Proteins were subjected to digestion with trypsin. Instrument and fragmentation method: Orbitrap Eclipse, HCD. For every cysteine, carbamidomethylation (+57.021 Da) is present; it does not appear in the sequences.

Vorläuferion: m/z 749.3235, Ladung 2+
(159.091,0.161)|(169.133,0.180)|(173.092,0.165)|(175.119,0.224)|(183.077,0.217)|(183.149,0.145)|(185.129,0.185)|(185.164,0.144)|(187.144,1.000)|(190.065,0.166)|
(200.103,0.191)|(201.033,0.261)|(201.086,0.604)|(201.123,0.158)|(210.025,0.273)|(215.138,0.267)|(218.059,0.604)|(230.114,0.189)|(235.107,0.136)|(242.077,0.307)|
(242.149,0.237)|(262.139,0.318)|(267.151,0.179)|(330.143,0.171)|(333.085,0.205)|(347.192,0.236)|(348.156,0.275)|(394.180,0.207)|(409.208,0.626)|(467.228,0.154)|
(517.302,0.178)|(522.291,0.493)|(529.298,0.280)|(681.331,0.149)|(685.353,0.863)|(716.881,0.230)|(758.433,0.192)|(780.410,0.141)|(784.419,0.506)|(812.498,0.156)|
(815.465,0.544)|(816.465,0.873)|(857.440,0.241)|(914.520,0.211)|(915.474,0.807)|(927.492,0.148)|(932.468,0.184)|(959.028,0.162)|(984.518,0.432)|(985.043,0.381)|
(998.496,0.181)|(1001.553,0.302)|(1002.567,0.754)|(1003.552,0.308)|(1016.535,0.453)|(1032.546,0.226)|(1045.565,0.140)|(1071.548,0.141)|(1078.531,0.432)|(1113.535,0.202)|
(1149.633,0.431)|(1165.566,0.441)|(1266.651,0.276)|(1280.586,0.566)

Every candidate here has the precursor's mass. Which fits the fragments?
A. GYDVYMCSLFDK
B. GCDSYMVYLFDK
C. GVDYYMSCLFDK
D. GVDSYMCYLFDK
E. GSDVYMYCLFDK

Which one? B, GCDSYMVYLFDK. Matches (b and y ions) = 3 for A, 11 for B, 3 for C, 4 for D and 3 for E.

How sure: 0.99
Identified fragments: a_2 190.065; b_2 218.059; y_2 262.139; b_3 333.085; internal-YMV 394.180; y_3 409.208; y_4 522.291; y_5 685.353; y_6 784.419; y_7 915.474; y_8 1078.531; y_9 1165.566; y_10 1280.586